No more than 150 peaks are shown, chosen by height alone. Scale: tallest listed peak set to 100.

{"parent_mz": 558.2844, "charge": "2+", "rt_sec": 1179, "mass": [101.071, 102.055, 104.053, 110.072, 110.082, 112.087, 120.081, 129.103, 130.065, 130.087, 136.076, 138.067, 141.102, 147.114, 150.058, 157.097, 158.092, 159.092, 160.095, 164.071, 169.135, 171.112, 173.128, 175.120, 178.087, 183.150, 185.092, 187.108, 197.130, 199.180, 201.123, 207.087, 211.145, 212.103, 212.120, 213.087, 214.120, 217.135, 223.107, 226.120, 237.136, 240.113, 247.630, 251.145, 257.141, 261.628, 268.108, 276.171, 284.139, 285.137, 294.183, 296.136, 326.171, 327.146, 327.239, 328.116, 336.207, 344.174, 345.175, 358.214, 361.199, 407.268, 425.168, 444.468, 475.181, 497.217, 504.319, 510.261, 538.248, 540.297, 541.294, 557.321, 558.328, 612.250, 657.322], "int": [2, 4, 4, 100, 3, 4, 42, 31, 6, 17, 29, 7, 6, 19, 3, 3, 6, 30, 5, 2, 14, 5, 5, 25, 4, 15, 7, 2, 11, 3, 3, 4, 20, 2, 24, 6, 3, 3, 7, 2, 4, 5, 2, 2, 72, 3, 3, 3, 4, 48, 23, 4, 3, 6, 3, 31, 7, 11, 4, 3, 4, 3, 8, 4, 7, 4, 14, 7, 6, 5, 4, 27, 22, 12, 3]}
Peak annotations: 147.114 y(1) +K | 294.183 y(2) +F | 407.268 y(3) +L | 504.319 y(4) +P | 285.137 b(2) +HF | 497.217 b(4) +PD | 612.250 b(5) +D | 129.103 y(1)-H2O | 130.087 y(1)-NH3 | 276.171 y(2)-H2O | 257.141 a(2) | 183.150 int(PL-CO) | 185.092 int(PD-CO) | 211.145 int(PL) | 213.087 int(PD) | 326.171 int(DPL) | 328.116 int(PDD) | 358.214 int(PLF) | 425.168 int(PDDP) | 475.181 int(FPDD) | 110.072 imm H | 120.081 imm F
Candidate sequences:
1. HFPDDPLFK	99%
Formula: C54H74N12O14; Monoisotopic mass: 1114.5447 Da; Share of listed intensity explained: 57%; Measured neutral mass: 1114.554 Da

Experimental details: Organisms in this study: Rattus norvegicus and Clonorchis sinensis. Proteolytic enzyme: trypsin. Spectra were acquired on LTQ Orbitrap Elite.